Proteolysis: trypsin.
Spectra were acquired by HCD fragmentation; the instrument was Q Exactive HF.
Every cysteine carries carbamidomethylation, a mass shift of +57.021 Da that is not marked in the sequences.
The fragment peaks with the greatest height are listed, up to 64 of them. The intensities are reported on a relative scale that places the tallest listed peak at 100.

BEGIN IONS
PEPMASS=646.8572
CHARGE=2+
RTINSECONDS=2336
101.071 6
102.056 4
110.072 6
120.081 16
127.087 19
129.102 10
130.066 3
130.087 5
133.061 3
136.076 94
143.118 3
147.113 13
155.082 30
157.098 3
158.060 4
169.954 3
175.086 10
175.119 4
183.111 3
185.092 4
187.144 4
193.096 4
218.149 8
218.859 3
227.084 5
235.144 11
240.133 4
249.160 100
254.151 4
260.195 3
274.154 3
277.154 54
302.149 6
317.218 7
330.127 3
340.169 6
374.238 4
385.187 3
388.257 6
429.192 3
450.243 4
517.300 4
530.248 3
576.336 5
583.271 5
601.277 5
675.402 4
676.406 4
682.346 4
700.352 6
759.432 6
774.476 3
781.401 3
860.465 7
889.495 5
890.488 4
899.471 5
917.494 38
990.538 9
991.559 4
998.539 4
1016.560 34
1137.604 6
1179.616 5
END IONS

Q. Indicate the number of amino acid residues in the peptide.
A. Residue count: 12.

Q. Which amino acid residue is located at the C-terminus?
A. It is lysine (K).

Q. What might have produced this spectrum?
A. LYVGTIEEAVAK (very strong, 99%)

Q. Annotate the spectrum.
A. y1 (147.11); y2 (218.15); y3 (317.22); y4 (388.26); y5 (517.30); y7 (759.43); y8 (860.47); y9 (917.49); y10 (1016.56); y11 (1179.62); b2 (277.15); y1-18 (129.10); y1-17 (130.09); y9-18 (899.47); y9-18(2+) (450.24); y10-18 (998.54); a2 (249.16); internal-VG (157.10); internal-EEA (330.13); imm. E (102.06); imm. Y (136.08)

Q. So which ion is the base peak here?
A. Identity of m/z 249.160: a2 - the first 2 residues (LY), charge 1+, minus CO.

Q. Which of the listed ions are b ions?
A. b2.

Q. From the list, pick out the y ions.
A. y1, y2, y3, y4, y5, y7, y8, y9, y10 and y11.